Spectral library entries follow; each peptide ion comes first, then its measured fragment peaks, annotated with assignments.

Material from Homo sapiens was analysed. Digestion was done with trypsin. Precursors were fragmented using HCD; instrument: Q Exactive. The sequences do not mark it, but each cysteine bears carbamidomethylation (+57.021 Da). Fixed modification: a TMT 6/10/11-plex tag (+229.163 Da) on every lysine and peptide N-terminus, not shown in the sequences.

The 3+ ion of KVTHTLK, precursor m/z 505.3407
110.072 47 immonium H
156.077 4
157.133 4
158.137 4
159.134 16
175.157 4
176.160 11
188.160 13
218.152 5
230.171 100 whole tag
230.193 4
239.114 11
247.197 3
248.181 14
280.220 19
294.217 21 b1^2
313.246 4
329.755 30
343.753 15 b2^2
355.232 4 y4-H2O^2
376.276 53 y1
380.280 16
394.276 18 b3^2
426.794 3
429.302 12
430.304 12
448.807 38
462.636 4
462.804 18 b4^2
472.304 4
489.361 38 y2
490.665 9
491.317 15
499.336 32 precursor-H2O^3
513.331 17 b5^2
528.375 5
529.371 5
547.377 5
559.439 4 a1
569.870 5 b6^2
572.399 4 y3-H2O
578.875 4
587.431 19 b1
590.409 48 y3
606.892 3
630.413 4
642.923 5
656.928 5
658.505 4 a2
669.439 14
669.938 18
678.443 56
678.945 78
686.498 9 b2
727.473 23 y4
739.476 4
787.547 10 b3
828.517 16 y5
852.542 3
927.582 5 y6
981.614 4
1179.732 8
1197.755 21
1199.755 20
Conf.: 99%